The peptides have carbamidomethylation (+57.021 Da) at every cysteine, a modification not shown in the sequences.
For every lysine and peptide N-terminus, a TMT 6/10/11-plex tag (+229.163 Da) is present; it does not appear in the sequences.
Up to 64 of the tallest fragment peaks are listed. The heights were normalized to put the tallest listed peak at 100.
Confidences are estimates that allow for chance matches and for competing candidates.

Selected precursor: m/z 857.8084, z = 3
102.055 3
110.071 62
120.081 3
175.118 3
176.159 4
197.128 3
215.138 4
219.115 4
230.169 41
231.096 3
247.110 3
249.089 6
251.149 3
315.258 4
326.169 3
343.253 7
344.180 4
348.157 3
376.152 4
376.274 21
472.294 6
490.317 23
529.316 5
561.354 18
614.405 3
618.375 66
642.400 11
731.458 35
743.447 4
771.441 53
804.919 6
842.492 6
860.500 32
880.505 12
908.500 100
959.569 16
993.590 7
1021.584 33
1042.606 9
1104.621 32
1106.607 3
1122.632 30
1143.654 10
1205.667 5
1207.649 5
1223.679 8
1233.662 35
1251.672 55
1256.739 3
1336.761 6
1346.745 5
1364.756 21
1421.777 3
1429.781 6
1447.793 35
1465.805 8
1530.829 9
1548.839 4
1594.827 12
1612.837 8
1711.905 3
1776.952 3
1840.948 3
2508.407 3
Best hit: IEGLEHLTELTM[Oxidation]VELGANK
Chance of being right: 99%
Modifications: oxidation on M12
Monoisotopic mass: 2570.4031 Da
Precursor mass error: +0.1 ppm
Share of listed intensity explained: 96%
Backbone bonds with an ion: 18 of 18
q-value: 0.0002
Source protein: Protein phosphatase 1 regulatory subunit 7 (NEMVEDRAFT_v1g181969, A7RU20)
Species: Nematostella vectensis
Interpreted peaks:
102.055	imm. E
110.071	imm. H
197.128	int(LT-H2O)
215.138	int(LT)
219.115	int(M[Oxidation]V-CO)
230.169	whole tag
231.096	int(TE)
247.110	int(M[Oxidation]V)
249.089	int(TM[Oxidation])
251.149	int(HL)
315.258	a1
326.169	int(LTE-H2O)
343.253	b1
344.180	int(LTE)
348.157	int(TM[Oxidation]V)
376.152	int(M[Oxidation]VE)
376.274	y1
472.294	b2
490.317	y2
529.316	b3
561.354	y3
614.405	a4
618.375	y4
642.400	b4
731.458	y5
743.447	a5
771.441	b5
842.492	y6-H2O
860.500	y6
880.505	a6
908.500	b6
959.569	y7
993.590	a7
1021.584	b7
1042.606	y8-CH4SO
1104.621	b8-H2O
1106.607	y8
1122.632	b8
1143.654	y9-CH4SO
1207.649	y9
1223.679	a9
1233.662	b9-H2O
1251.672	b9
1256.739	y10-CH4SO
1336.761	a10
1346.745	b10-H2O
1364.756	b10
1447.793	b11-H2O
1465.805	b11
1548.839	b12-CH4SO
1594.827	b12-H2O
1612.837	b12
1711.905	b13
1776.952	b14-CH4SO
1840.948	b14

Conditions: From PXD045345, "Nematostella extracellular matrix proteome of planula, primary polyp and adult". Sample species: Nematostella vectensis. Recorded for this sample: material: decellularized mesoglea (extracellular matrix). The protease here was trypsin. The spectra were recorded on Q Exactive.